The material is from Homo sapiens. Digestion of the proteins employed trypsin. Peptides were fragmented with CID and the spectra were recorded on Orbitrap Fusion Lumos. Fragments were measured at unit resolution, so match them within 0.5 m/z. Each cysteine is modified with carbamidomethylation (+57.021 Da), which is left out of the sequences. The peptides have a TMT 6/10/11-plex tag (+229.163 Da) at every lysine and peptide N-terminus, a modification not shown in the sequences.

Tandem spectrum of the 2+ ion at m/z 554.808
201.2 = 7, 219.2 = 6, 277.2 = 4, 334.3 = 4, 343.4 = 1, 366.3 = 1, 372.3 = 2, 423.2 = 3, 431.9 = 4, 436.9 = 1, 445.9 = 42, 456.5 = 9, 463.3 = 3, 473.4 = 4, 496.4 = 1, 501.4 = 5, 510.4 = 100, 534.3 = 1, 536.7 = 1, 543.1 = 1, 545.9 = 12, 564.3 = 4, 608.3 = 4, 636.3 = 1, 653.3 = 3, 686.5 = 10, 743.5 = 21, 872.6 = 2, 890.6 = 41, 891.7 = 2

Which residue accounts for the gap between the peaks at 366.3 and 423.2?
The step is 56.9; glycine (G) has residue mass 57.0 and matches it.

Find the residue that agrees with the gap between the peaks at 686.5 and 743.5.
The gap equals 57.0 and corresponds to glycine (G), which has a residue mass of 57.0.

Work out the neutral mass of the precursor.
By the relation M = (m/z − 1.00728) × 2, M is 1107.601 Da.

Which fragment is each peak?
- 219.2: y2
- 366.3: y3
- 423.2: y4
- 653.3: y6
- 456.5: b2
- 686.5: b4
- 743.5: b5
- 890.6: b6
- 201.2: y2-H2O
- 534.3: y5-H2O
- 872.6: b6-H2O
- 545.9: p-H2O 2+
- 891.7: b6 iso1

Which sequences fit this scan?
#1 IITEGFEA - 99%

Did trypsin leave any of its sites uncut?
None were missed.

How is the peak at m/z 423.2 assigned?
The ion observed at m/z 423.2 is y4. It represents the last 4 residues (GFEA), charge 1+.

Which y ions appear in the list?
y2, y3, y4 and y6.

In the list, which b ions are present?
b2, b4, b5 and b6.